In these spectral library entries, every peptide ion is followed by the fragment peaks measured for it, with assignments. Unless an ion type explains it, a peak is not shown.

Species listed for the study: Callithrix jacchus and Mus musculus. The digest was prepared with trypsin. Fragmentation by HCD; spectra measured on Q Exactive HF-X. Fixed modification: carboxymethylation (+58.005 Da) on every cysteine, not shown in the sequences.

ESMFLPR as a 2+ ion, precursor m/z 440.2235
86.097 999 "immonium L/I"
120.081 343 "immonium F"
70.066 314 "immonium P"
175.119 199 "y(1)"
104.053 169 "immonium M"
272.172 140 "y(2)"
385.256 84 "y(3)"
84.045 82 "immonium E-H2O"
532.324 77 "y(4)"
102.055 70 "a(1)"
255.145 34 "y(2)-NH3"
Match probability: 0.95

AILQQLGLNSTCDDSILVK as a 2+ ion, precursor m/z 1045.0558
1422.672 999 "y(13)"
242.149 778 "internal LQ"
185.128 600 "b(2)"
1252.569 585 "y(11)"
1535.762 480 "y(14)"
370.208 476 "internal LQQ"
147.113 416 "y(1)"
1138.523 374 "y(10)"
554.330 365 "b(5)"
157.133 327 "a(2)"
359.264 318 "y(3)"
298.211 283 "b(3)"
257.124 273 "internal QQ"
426.269 263 "b(4)"
1405.649 257 "y(13)-NH3"
559.379 231 "y(5)"
1051.496 214 "y(9)"
1646.790 208 "y(15)-NH3"
537.306 203 "b(5)-NH3"
229.154 201 "y(2)-NH3"
667.417 198 "b(6)"
Match probability: 0.90

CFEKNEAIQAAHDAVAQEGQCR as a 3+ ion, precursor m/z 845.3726
281.095 999 "a(2)"
849.350 899 "y(7)"
1134.483 849 "y(10)"
1019.456 662 "y(9)"
309.090 477 "b(2)"
1271.542 464 "y(11)"
948.418 446 "y(8)"
521.211 400 "y(4)"
778.308 323 "y(6)"
636.274 249 "y(11)++"
984.950 246 "y(18)++"
438.131 226 "b(3)"
650.248 212 "y(5)"
1342.585 210 "y(12)"
175.119 199 "y(1)"
1413.602 189 "y(13)"
315.129 167 "internal NEA"
758.329 165 "b(13)++"
993.434 162 "b(8)"
839.700 157 "precursor-NH3+++"
253.092 154 "internal HD"
794.349 152 "b(14)++ M+1"
880.344 151 "b(7)"
793.844 118 "b(14)++"
1263.557 117 "b(11)"
324.130 114 "internal AHD"
244.093 112 "internal NE"
1048.982 112 "y(19)++"
863.391 110 "y(16)++"
809.320 109 "b(6)"
976.419 107 "b(8)-NH3"
Match probability: 0.99